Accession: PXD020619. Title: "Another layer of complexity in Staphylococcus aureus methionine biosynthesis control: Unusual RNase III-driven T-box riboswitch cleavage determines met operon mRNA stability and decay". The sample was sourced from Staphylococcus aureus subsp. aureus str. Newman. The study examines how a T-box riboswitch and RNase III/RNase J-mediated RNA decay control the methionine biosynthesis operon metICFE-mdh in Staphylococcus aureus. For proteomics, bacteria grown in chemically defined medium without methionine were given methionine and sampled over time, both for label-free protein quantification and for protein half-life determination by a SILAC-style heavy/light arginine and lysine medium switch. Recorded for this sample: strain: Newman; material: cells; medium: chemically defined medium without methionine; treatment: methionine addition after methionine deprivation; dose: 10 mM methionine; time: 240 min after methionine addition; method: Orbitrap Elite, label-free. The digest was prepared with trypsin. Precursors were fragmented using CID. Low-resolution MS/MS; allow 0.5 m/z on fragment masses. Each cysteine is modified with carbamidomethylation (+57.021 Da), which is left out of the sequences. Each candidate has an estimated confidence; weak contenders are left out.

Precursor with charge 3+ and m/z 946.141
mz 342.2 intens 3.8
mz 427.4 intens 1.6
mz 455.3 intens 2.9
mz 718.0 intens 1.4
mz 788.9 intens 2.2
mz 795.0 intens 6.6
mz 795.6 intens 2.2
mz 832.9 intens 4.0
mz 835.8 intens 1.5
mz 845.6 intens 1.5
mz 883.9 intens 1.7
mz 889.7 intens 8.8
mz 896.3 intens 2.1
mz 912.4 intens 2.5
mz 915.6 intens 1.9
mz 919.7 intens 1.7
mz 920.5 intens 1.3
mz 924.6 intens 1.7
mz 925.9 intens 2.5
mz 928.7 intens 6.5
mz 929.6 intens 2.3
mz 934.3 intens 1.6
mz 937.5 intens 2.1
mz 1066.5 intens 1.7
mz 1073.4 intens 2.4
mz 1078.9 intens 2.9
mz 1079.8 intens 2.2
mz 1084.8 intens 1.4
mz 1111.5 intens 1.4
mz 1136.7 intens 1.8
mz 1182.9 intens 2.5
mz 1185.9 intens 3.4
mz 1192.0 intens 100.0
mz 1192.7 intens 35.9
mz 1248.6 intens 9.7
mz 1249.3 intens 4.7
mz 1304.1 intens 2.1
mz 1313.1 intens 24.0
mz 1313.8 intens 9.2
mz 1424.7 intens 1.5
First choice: VIEIPEGFEVIADSPSTDYAAIEDKK, probable
Formula: C127H198N28O45
Calculated mass: 2835.4066 Da
Matched intensity: 57%
Backbone bonds with an ion: 7 of 25
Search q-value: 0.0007
From protein: GMP synthase [glutamine-hydrolyzing] (guaA, A6QE71)
Taxon: Staphylococcus aureus
Measured neutral mass: 2835.401 Da
Fragment annotation:
mz 342.2 intens 3.8 b3
mz 427.4 intens 1.6 n/a
mz 455.3 intens 2.9 b4
mz 718.0 intens 1.4 n/a
mz 788.9 intens 2.2 n/a
mz 795.0 intens 6.6 y22 3+
mz 795.6 intens 2.2 n/a
mz 832.9 intens 4.0 n/a
mz 835.8 intens 1.5 n/a
mz 845.6 intens 1.5 n/a
mz 883.9 intens 1.7 n/a
mz 889.7 intens 8.8 n/a
mz 896.3 intens 2.1 n/a
mz 912.4 intens 2.5 y17 2+
mz 915.6 intens 1.9 n/a
mz 919.7 intens 1.7 n/a
mz 920.5 intens 1.3 n/a
mz 924.6 intens 1.7 n/a
mz 925.9 intens 2.5 n/a
mz 928.7 intens 6.5 n/a
mz 929.6 intens 2.3 n/a
mz 934.3 intens 1.6 n/a
mz 937.5 intens 2.1 y8
mz 1066.5 intens 1.7 n/a
mz 1073.4 intens 2.4 n/a
mz 1078.9 intens 2.9 y20 2+
mz 1079.8 intens 2.2 n/a
mz 1084.8 intens 1.4 n/a
mz 1111.5 intens 1.4 n/a
mz 1136.7 intens 1.8 n/a
mz 1182.9 intens 2.5 n/a
mz 1185.9 intens 3.4 n/a
mz 1192.0 intens 100.0 y22 2+
mz 1192.7 intens 35.9 n/a
mz 1248.6 intens 9.7 y23 2+
mz 1249.3 intens 4.7 n/a
mz 1304.1 intens 2.1 n/a
mz 1313.1 intens 24.0 y24 2+
mz 1313.8 intens 9.2 n/a
mz 1424.7 intens 1.5 y13